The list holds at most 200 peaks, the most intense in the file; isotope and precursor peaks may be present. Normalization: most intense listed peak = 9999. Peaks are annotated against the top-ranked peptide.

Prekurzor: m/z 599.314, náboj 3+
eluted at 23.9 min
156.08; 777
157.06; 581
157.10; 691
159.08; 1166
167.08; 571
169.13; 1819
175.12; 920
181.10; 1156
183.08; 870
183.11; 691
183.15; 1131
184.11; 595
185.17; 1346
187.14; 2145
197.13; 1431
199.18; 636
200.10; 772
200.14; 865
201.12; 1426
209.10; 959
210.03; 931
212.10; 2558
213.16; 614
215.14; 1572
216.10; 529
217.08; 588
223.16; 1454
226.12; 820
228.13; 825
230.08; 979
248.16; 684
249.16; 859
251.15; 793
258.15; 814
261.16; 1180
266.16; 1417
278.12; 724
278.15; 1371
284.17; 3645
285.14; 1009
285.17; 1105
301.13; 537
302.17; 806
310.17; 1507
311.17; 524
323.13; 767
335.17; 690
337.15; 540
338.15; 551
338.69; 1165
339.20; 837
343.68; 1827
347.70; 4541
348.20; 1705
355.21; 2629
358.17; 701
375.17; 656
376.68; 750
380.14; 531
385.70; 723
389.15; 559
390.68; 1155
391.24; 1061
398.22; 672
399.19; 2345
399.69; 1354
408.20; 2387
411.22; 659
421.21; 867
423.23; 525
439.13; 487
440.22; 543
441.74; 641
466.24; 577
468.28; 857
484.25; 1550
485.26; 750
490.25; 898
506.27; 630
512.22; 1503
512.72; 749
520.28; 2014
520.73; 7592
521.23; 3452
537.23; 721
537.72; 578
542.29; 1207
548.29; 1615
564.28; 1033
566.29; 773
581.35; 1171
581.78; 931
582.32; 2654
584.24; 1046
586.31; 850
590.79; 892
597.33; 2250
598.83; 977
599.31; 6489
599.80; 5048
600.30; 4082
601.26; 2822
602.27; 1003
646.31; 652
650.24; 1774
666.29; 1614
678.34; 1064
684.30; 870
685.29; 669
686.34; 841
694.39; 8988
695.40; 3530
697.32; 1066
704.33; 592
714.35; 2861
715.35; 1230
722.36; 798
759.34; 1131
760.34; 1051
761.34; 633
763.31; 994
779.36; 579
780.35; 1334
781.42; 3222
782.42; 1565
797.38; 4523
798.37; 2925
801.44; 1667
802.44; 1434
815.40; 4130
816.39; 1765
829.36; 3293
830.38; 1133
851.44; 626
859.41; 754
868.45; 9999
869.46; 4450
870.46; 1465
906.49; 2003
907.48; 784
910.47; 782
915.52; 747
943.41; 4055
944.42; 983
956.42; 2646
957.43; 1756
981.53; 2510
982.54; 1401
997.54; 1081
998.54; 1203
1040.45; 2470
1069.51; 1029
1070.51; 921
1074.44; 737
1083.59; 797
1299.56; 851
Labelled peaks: y8 (868.45), y6 (694.39), precursor 3+ (599.31), y6 2+ (347.70), b7-H2O (797.38), y8 M+1 (869.46), b7 (815.40), y2 (284.17), y6 M+1 (695.40), y7 (781.42), b6 (714.35), b5 (601.26), y3 (355.21), b7 2+ (408.20), b7-H2O 2+ (399.19), y5 (597.33), b7 M+1 (816.39), y6 2+ M+1 (348.20), internal-PLEAH (548.29), y7 M+1 (782.42), y4 (484.25), y8 M+2 (870.46), y2-H2O (266.16), b7-H2O 2+ M+1 (399.69), b6 M+1 (715.35), y6-H2O 2+ (338.69), y2 M+1 (285.17), b6-NH3 (697.32), b5-NH3 (584.24), b5 M+1 (602.27), b2 (230.08), internal-TIS (302.17), b8-H2O (910.47), b3 (358.17), y4-H2O (466.24), internal-EAH (338.15), b5 2+ (301.13)
First choice: DNKENLTISSPLEAHK (0.99)
Modifications: none
Molecular formula: C76H126N22O28
Explained intensity: 39%
Bond coverage: 12 of 15
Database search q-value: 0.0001
Stretches of unproven order: D1-N2, E4-N5, H15-K16

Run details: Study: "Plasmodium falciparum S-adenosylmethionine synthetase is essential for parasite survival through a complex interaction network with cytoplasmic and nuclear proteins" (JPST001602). Sample details: organism: Plasmodium falciparum; strain: NF54; extract: streptavidin pull-down of biotinylated proteins; method: nanoLC-MS/MS Orbitrap Exploris 480 DDA positive mode. The digest was prepared with trypsin. Method used for fragmentation: HCD.